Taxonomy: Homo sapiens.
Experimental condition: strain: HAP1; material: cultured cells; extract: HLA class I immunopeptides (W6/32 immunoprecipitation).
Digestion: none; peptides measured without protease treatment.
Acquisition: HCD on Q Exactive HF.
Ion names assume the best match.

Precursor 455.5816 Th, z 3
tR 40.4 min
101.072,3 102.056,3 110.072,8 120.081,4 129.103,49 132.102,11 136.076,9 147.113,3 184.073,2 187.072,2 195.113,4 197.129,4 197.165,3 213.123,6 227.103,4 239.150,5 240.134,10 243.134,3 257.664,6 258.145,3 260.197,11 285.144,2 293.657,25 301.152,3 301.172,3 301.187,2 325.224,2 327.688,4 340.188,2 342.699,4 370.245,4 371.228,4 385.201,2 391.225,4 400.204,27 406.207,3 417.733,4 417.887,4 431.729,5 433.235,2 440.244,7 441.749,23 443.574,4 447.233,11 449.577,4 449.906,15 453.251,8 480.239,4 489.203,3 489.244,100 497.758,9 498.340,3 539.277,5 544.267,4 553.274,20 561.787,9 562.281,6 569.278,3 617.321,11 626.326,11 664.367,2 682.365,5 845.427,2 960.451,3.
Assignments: y1 +L (132.102), y2 +K (260.197), b5 2+ (293.657), b7 2+ +IY (431.729), b8 2+ +D (489.244), b9 2+ +Q (553.274), b10 2+ +K (617.321), y3-H2O (370.245), y3-NH3 (371.228), b5-NH3 (569.278), b5-NH3 2+ (285.144), b6-NH3 (682.365), b7-NH3 (845.427), b8-NH3 (960.451), b8-H2O 2+ (480.239), b9-H2O 2+ (544.267), p-H2O 3+ (449.577), p-NH3 3+ (449.906), immonium Q (101.072), immonium Y (136.076)
Proposed peptide: GTRRDIYDQKL [confident, 99%]
Modified residues: none
Formula: C58H97N19O19
Calculated monoisotopic mass: 1363.7208 Da
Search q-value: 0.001
Species: Homo sapiens
Precursor neutral mass: 1363.723 Da
Order not fixed by the main ion series: G1-D5, I6-Y7